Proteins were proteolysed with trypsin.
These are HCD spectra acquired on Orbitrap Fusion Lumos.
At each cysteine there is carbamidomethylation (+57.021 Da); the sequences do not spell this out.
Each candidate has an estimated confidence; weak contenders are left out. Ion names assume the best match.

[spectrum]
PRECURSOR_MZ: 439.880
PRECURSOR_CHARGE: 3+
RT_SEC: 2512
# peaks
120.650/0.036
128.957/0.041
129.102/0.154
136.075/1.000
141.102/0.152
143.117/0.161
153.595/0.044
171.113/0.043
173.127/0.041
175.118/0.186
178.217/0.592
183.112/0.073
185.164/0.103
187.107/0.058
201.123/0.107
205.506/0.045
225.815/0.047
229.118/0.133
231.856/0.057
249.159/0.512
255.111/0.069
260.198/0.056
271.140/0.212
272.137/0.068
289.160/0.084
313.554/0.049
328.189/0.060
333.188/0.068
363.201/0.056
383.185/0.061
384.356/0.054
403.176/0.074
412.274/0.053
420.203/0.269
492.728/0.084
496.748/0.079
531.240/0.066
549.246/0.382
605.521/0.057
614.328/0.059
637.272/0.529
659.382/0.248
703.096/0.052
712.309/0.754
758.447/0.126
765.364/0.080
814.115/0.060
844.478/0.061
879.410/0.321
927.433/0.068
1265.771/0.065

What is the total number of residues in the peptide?
A total of 9 residues.

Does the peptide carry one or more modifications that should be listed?
The answer is yes: a diglycine remnant of ubiquitin on K4.

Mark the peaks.
y1 +R at 175.118, y2 +N at 289.160, y3 +M at 420.203, y4 +E at 549.246, y5 +Y at 712.309, y2-17 at 272.137, y3-17 at 403.176, y4-18 at 531.240, a2 at 249.159, int(IS-28) at 173.127, int(IS-18) at 183.112, int(IS) at 201.123, immonium Y at 136.075

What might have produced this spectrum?
YISK(+114.04)YEMNR
Probability correct: 0.99